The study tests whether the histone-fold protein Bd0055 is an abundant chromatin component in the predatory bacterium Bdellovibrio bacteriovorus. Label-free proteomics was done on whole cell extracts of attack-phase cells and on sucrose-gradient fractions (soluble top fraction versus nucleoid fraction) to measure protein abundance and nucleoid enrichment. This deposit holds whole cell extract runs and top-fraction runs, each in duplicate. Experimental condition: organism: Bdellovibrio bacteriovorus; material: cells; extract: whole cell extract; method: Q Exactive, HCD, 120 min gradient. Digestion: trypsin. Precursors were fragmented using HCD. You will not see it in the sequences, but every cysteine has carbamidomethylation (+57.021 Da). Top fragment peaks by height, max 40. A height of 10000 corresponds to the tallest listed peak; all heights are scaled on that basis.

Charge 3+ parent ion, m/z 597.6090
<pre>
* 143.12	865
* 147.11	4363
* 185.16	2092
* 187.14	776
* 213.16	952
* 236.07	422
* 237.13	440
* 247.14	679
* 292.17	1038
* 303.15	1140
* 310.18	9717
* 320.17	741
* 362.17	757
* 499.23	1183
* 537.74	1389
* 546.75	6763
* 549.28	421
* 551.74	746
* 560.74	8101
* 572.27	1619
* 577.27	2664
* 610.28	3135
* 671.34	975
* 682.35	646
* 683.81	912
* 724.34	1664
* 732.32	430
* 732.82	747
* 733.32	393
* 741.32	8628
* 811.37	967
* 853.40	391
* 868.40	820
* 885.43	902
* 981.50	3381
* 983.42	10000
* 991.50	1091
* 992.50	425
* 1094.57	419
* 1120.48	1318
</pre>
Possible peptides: {"YRQEFSGDHVFDYK": "99%"}
Molecular formula: C82H111N21O25; Precursor mass error: -0.5 ppm; Protein match: Small ribosomal subunit protein bS18 (rpsR, Q6MPB8); Residues: 9-22; Protein's organism: Bdellovibrio bacteriovorus; Measured neutral mass: 1789.805 Da; Residues the ladder does not order: Y1-R2, Q3-E4
Labelled peaks: 147.11 y1, 310.18 y2, 572.27 y4, 671.34 y5, 320.17 b2, 577.27 b4, 724.34 b5, 811.37 b6, 868.40 b7, 983.42 b8, 1120.48 b9, 560.74 b9²⁺, 610.28 b10²⁺, 683.81 b11²⁺, 741.32 b12²⁺, 292.17 y2-H2O, 303.15 b2-NH3, 551.74 b9-H2O²⁺, 732.32 b12-H2O²⁺, 549.28 a4, 237.13 internal-HV, 247.14 internal-VF, 362.17 internal-VFD, 499.23 internal-DHVF, 732.82 b12-H2O²⁺+i